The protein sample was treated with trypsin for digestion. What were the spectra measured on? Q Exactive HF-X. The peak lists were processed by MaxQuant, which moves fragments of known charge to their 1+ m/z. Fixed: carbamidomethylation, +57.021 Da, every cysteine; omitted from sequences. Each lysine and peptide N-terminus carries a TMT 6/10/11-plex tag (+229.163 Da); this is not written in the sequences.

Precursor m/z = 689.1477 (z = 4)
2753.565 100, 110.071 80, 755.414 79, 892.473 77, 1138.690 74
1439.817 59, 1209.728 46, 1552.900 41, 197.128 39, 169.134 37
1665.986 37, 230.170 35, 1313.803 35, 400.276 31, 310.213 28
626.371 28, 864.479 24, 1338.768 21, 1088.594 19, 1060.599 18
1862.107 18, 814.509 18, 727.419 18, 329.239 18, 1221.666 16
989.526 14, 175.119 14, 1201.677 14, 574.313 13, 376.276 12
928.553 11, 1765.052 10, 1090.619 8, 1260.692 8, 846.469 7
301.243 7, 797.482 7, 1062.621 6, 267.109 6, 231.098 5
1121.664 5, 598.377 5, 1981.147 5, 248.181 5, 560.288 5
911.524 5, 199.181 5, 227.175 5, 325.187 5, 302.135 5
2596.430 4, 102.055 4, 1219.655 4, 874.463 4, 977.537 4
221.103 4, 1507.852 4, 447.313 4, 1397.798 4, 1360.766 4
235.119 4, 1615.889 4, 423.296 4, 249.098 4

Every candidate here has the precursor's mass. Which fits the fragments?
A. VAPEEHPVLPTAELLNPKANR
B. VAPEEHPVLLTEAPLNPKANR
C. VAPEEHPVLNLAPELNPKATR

The answer is VAPEEHPVLLTEAPLNPKANR, option B.

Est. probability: 99%
Annotation:
102.055: immonium E
110.071: immonium H
169.134: internal PV-CO
175.119: y1
197.128: internal PV
199.181: internal LL-CO
227.175: internal LL
230.170: cleaved tag
231.098: internal TE
235.119: internal HP
249.098: internal EH-H2O
267.109: internal EH
301.243: a1
302.135: internal TEA
310.213: internal PVL
325.187: internal PLN
329.239: b1
400.276: b2
423.296: internal PVLL
598.377: a4
626.371: b4
727.419: a5
755.414: b5
797.482: y5-NH3
814.509: y5
864.479: a6
874.463: b6-H2O
892.473: b6
911.524: y6-NH3
928.553: y6
989.526: b7
1060.599: a8
1088.594: b8
1121.664: y8-NH3
1138.690: y8
1201.677: b9
1209.728: y9
1338.768: y10
1397.798: b11-H2O
1439.817: y11
1552.900: y12
1615.889: b13
1665.986: y13
1765.052: y14
1862.107: y15
1981.147: y16-H2O
2753.565: p